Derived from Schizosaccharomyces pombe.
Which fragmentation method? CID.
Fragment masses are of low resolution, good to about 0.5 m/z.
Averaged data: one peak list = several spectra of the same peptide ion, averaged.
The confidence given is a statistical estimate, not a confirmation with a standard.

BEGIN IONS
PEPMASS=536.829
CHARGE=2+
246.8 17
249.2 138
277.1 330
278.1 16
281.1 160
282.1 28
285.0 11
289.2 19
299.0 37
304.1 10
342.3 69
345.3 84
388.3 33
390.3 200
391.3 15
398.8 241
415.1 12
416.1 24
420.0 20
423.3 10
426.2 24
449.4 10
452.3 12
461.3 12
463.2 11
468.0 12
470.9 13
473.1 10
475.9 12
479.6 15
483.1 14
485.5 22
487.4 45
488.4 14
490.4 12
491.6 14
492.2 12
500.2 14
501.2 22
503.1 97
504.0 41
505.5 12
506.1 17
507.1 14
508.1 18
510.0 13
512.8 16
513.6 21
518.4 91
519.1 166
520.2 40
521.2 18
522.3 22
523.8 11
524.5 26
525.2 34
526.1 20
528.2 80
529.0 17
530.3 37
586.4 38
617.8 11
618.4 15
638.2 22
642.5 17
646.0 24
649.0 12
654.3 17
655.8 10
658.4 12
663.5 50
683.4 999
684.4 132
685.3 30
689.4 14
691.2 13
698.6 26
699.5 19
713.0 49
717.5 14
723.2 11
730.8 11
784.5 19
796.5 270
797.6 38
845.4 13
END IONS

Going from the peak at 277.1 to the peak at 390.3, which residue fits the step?
Gap: 113.2 | Match: leucine or isoleucine (L/I) | Residue mass: 113.1

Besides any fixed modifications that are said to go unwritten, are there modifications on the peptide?
Nope.

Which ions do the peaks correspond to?
mz,ion
388.3,y3
683.4,y6
342.3,y6++
796.5,y7
398.8,y7++
277.1,b2
390.3,b3
249.2,a2
528.2,precursor-H2O++
391.3,b3 iso1
684.4,y6 iso1
797.6,y7 iso1

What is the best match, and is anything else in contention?
* YLLPVVVNR, near certain

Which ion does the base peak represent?
m/z 683.4 is y6: the last 6 residues (PVVVNR), charge 1+.

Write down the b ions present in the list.
b2 and b3.